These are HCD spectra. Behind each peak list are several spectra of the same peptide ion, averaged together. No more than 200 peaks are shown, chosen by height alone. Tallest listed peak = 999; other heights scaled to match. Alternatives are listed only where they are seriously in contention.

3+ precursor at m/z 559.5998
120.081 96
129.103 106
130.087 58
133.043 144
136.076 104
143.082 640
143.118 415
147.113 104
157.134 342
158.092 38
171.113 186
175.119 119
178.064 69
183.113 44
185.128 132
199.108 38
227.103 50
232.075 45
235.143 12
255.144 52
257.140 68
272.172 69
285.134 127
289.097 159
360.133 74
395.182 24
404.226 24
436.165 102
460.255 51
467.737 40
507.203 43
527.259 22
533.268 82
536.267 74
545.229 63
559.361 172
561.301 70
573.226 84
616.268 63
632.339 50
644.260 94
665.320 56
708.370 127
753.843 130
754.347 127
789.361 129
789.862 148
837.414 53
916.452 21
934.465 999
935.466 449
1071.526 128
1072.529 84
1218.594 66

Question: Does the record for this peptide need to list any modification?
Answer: Yes, carbamidomethylation on C3.

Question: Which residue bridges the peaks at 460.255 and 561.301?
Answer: The step is 101.046; threonine (T) has residue mass 101.048 and matches it.

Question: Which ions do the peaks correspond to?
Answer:
- 934.465: y8
- 935.466: y8 isotope
- 143.118: a2
- 171.113: b2
- 289.097: int. C(cam)Q
- 789.862: y13++ isotope
- 133.043: immonium C(cam)
- 753.843: y12++
- 789.361: y13++
- 1071.526: y9
- 708.370: y6
- 754.347: y12++ isotope
- 285.134: int. FH
- 175.119: y1
- 436.165: int. C(cam)QF
- 120.081: immonium F
- 573.226: int. C(cam)QFH
- 1072.529: y9 isotope
- 360.133: int. AC(cam)Q
- 536.267: y9++
- 561.301: y5
- 272.172: y2
- 257.140: int. FH-CO
- 1218.594: y10
- 665.320: y11-NH3++
- 837.414: y7
- 255.144: y2-NH3
- 460.255: y4
- 227.103: int. PE
- 232.075: int. AC(cam)
- 507.203: int. AC(cam)QF
- 467.737: y8++
- 158.092: y1-NH3
- 199.108: int. TP
- 527.259: y9-H2O++
- 916.452: y8-H2O

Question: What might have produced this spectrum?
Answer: VAC(cam)QFHPEFTSTPR
Confidence: 99%

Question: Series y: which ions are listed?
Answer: y1, y2, y4, y5, y6, y7, y8, y9, y10, y12 and y13.

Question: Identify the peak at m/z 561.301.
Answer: Assignment for m/z 561.301: y5, i.e. the last 5 residues (TSTPR), charge 1+.

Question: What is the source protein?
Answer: CTP synthase (pyrG, P0A7E5), residues 510 to 523.

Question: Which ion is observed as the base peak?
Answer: It is y8 at m/z 934.465: the last 8 residues (PEFTSTPR), charge 1+.